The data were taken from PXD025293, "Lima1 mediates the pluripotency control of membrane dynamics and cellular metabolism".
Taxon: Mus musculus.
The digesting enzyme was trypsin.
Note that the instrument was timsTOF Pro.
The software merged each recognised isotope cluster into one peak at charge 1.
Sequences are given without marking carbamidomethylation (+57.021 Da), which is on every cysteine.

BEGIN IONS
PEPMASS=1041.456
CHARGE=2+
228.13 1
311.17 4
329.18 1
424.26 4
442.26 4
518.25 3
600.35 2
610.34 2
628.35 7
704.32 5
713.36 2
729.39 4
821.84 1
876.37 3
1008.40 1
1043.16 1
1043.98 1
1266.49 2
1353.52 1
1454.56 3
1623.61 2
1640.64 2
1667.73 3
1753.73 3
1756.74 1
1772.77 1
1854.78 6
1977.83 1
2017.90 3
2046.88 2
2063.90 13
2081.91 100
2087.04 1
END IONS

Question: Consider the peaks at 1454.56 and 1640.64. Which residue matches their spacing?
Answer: The peaks are 186.08 apart, matching tryptophan (W) with residue mass 186.08.

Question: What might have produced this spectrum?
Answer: NLTLWTSDM(+15.99)QGDGEEQNK (very strong, 99%)

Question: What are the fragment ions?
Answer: b2 at 228.13; b3-H2O at 311.17; b3 at 329.18; b4-H2O at 424.26; b4 at 442.26; y4 at 518.25; a5 at 600.35; b5-H2O at 610.34; b5 at 628.35; y6 at 704.32; b6 at 729.39; y8 at 876.37; y11 at 1266.49; y12 at 1353.52; y13 at 1454.56; y14-NH3 at 1623.61; y14 at 1640.64; y15 at 1753.73; y16 at 1854.78; parent at 2081.91

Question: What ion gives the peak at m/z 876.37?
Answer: The signal at m/z 876.37 is annotated y8: the last 8 residues (GDGEEQNK), charge 1+.